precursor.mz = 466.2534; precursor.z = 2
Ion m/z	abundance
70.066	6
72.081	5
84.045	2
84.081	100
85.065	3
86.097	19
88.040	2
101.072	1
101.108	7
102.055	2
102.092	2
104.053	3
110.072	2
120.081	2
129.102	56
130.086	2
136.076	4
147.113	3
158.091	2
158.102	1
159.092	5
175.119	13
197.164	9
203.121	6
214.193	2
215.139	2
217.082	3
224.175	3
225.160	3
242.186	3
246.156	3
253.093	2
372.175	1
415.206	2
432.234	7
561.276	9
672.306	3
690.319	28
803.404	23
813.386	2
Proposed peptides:
- KLEEWAR (99%)
Chemical formula: C42H66N12O12 | Calculated monoisotopic mass: 930.4923 Da | Bonds covered: 6 of 6
Peak identities: 175.12 = y1, 246.16 = y2, 432.23 = y3, 561.28 = y4, 690.32 = y5, 803.40 = y6, 242.19 = b2, 158.09 = y1-NH3, 415.21 = y3-NH3, 672.31 = y5-H2O, 224.18 = b2-H2O, 225.16 = b2-NH3, 101.11 = a1, 214.19 = a2, 372.18 = int LEE, 84.05 = imm E-H2O, 84.08 = imm K-NH3, 86.10 = imm L/I, 102.06 = imm E, 159.09 = imm W

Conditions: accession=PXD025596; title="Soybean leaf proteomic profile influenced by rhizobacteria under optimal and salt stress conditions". The sample was obtained from Glycine max. Conditions of this sample: material: leaf; setting: growth chamber, vermiculite; time: 28 days after planting. Proteins were proteolysed with trypsin. Recorded on Q Exactive HF.